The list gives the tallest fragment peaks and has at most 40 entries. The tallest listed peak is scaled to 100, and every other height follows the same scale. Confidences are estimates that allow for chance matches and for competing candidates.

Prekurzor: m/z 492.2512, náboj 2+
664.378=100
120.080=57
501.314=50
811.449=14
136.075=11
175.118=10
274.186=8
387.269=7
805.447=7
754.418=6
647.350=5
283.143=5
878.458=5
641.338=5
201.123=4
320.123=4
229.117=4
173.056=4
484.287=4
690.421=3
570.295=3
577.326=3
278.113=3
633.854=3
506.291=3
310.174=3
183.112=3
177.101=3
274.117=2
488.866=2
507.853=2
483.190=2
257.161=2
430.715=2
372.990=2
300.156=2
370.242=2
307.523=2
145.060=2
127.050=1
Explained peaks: y5 (664.38), imm F (120.08), y4 (501.31), y6 (811.45), imm Y (136.08), y1 (175.12), y2 (274.19), y3 (387.27), y5-NH3 (647.35), b3 (320.12), b2 (173.06), y4-NH3 (484.29), internal YN (278.11), b4 (483.19), y2-NH3 (257.16), y3-NH3 (370.24), a2 (145.06)
Peptide call: DGFYNIVR (prob. 99%)
Chemical formula: C45H66N12O13; Calculated mass: 982.4872 Da; Error: +0.6 ppm; Matched intensity: 79%; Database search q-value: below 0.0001; Protein: Small ribosomal subunit protein bS6 (rpsF, P66595); Residues: 57-64; Protein's organism: Staphylococcus aureus; Neutral mass: 982.488 Da

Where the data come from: Sample species: Staphylococcus aureus. Proteins were subjected to digestion with trypsin. The instrument used was Orbitrap Fusion Lumos.